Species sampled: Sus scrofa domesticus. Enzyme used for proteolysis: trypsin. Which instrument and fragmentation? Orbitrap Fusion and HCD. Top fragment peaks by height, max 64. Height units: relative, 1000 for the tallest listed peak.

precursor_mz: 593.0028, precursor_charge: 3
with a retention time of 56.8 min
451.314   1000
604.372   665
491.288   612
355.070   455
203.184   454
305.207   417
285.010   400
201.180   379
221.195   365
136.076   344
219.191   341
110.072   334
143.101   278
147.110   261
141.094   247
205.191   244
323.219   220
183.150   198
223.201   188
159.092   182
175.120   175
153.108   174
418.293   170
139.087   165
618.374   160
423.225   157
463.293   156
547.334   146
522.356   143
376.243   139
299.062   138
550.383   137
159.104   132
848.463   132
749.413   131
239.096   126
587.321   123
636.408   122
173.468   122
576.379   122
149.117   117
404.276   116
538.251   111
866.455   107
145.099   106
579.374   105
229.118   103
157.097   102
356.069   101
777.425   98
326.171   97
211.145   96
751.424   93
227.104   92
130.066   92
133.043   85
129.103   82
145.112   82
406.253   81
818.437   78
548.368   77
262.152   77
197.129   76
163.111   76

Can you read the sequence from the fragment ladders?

Converting the precursor at m/z 593.0028 (3+) to neutral mass gives 1775.987 Da.

Reading from the C-terminal end, the y series starts at water plus a proton (19.018):
y1 451.314: +432.296 = K(+304.21)
y2 522.356: +71.042 = A
y3 579.374: +57.018 = G
y4 636.408: +57.034 = G
y5 751.424: +115.016 = D
y6 866.455: +115.031 = D
The whole peptide (MH+) lies 910.54 above the last y ion, matching residues not identified by this step

The b ladder begins at 1.007 (a proton) and is read from the N-terminus:
b1 491.288: +490.281 = W with the terminal +304.21
b2 604.372: +113.084 = L/I

From b 604.372, y 866.455 and the neutral mass: 307.17 = residues not identified by this step

Result: [+304.2054]-WL[gap 307.17]DDGGAK[+304.2054], incomplete where a mass is shown. I and L are not distinguished.

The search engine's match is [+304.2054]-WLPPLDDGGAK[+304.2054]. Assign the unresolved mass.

PPL accounts for the 307.17 gap (calc. 307.190).
Total: 1776.003 Da calculated, 1775.987 Da from the precursor.

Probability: 0.99
Fragment matches: imm(W) at 159.092, int. PLD at 326.171, y1 at 451.314, a1 at 463.293, b1 at 491.288, y2 at 522.356, int. PPLDD at 538.251, a2 at 576.379, y3 at 579.374, y9++ at 587.321, b2 at 604.372, y4 at 636.408, y5 at 751.424, y6 at 866.455